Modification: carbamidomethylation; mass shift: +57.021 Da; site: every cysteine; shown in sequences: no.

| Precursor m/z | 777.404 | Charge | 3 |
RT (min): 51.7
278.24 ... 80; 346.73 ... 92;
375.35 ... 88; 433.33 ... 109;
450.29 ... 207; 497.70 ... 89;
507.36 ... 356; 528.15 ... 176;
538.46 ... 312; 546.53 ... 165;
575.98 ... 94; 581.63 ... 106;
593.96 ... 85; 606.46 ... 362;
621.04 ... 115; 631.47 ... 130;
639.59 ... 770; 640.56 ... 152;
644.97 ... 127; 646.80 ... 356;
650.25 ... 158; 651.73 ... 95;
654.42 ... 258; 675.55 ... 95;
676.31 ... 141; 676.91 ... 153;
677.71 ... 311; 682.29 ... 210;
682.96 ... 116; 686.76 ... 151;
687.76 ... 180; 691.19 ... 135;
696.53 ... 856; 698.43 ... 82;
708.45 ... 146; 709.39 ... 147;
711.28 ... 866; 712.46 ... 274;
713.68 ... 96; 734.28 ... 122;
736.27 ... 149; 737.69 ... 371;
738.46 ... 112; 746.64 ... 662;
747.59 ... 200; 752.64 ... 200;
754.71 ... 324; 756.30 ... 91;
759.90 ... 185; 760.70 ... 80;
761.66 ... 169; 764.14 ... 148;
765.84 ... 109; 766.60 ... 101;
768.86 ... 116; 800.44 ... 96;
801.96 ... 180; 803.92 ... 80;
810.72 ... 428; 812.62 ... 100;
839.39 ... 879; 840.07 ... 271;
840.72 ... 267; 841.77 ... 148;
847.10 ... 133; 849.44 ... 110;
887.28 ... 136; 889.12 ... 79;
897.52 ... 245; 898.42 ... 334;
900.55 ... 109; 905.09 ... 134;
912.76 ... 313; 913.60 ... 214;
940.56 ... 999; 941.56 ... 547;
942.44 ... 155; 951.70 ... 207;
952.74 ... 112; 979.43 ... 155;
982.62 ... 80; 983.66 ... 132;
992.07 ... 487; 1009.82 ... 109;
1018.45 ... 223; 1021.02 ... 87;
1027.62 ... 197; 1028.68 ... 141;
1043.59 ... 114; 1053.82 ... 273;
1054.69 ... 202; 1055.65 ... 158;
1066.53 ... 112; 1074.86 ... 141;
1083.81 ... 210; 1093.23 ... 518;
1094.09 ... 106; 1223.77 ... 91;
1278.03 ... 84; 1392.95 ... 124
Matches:
#1 VVGFHVLGPNAGEITQGFGTAMK (99%)
Mods: none
Molecular formula: C105H164N28O30S
Share of listed intensity explained: 38%
Bond coverage: 11 of 22
Protein match: thioredoxin-disulfide reductase (NADPH) (ACA1_153040, L8HG59)
Precursor neutral mass: 2329.190 Da
Order not fixed by the main ion series: G3-G8, P9-A11, G12-E13, T20-A21, M22-K23
Fragment assignments: y2 at 278.24, y4 at 450.29, y5 at 507.36, y6 at 654.42, y7 at 711.28, y9 at 940.56, y10 at 1053.82, y15²⁺ at 761.66, y21²⁺ at 1066.53, b11²⁺ at 546.53, b15²⁺ at 746.64, b16²⁺ at 810.72, b18²⁺ at 912.76, y4-NH3 at 433.33, b15-H2O²⁺ at 737.69, b13²⁺ or b6 at 639.59, b7 or y15-H2O²⁺ at 752.64, y8 or b17²⁺ at 839.39, y7 M+1 at 712.46, y9 M+1 at 941.56, y10 M+1 at 1054.69

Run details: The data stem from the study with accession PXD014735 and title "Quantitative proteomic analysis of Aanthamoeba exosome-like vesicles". In terms of species, the sample is from Acanthamoeba castellanii. The study characterises extracellular vesicles released by the free-living amoeba Acanthamoeba castellanii and tests their effects on host cells. Vesicles purified from culture supernatant were profiled by label-free LC-MS/MS proteomics in a single run. Conditions of this sample: strain: ATCC 30010; material: extracellular vesicles from culture supernatant; medium: PYG medium (proteose peptone yeast extract glucose); extract: exosome-like vesicle protein, trypsin digest, desalted. Cleavage enzyme: trypsin. Mass spectrometer LTQ Orbitrap, fragmentation CID. The fragment scans are low resolution (about ±0.5 m/z).